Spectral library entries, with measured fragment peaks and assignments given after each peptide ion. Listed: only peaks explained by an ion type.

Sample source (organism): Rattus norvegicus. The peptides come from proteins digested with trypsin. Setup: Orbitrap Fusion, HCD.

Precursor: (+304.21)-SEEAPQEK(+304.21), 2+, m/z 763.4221
mass = 226.119 h = 5 id = int(PQ)
mass = 305.215 h = 23 id = whole tag
mass = 355.161 h = 7 id = int(PQE)
mass = 364.251 h = 5 id = a1
mass = 392.247 h = 20 id = b1
mass = 451.320 h = 43 id = y1
mass = 493.295 h = 7 id = a2
mass = 521.289 h = 22 id = b2
mass = 580.362 h = 21 id = y2
mass = 622.336 h = 15 id = a3
mass = 650.331 h = 63 id = b3
mass = 693.374 h = 17 id = a4
mass = 708.421 h = 5 id = y3
mass = 721.369 h = 73 id = b4
mass = 754.416 h = 6 id = precursor-18^2+
mass = 805.474 h = 100 id = y4
mass = 876.510 h = 26 id = y5
mass = 946.479 h = 10 id = b6
mass = 1075.522 h = 14 id = b7
mass = 1134.598 h = 5 id = y7
Confidence: 99%

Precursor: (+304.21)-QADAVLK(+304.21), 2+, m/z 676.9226
mass = 305.214 h = 56 id = whole tag
mass = 405.278 h = 13 id = a1
mass = 433.273 h = 51 id = b1
mass = 451.320 h = 100 id = y1
mass = 564.404 h = 65 id = y2
mass = 619.337 h = 9 id = b3
mass = 668.411 h = 12 id = precursor-17^2+
mass = 761.446 h = 16 id = a5
mass = 789.443 h = 60 id = b5
mass = 902.527 h = 40 id = b6
mass = 920.574 h = 18 id = y6
Confidence: 95%

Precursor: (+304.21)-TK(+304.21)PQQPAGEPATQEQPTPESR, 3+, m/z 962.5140
mass = 175.119 h = 18 id = y1
mass = 226.119 h = 15 id = int(PQ)
mass = 262.151 h = 43 id = y2
mass = 305.214 h = 23 id = whole tag
mass = 355.161 h = 14 id = int(EQP)
mass = 406.262 h = 24 id = b1
mass = 419.786 h = 43 id = b2^2+
mass = 471.220 h = 16 id = y4-17
mass = 488.246 h = 32 id = y4
mass = 532.341 h = 59 id = b4^2+
mass = 596.370 h = 100 id = b5^2+
mass = 680.415 h = 37 id = b7^2+
mass = 686.346 h = 52 id = y6
mass = 708.926 h = 17 id = b8^2+
mass = 709.429 h = 18 id = b8^2+ isotope
mass = 773.447 h = 38 id = b9^2+
mass = 773.947 h = 41 id = b9^2+ isotope
mass = 814.403 h = 22 id = y7
mass = 838.564 h = 33 id = b2
mass = 943.447 h = 22 id = y8
mass = 1340.644 h = 46 id = y12
mass = 1341.646 h = 66 id = y12 isotope
mass = 1694.795 h = 16 id = y16
Confidence: 99%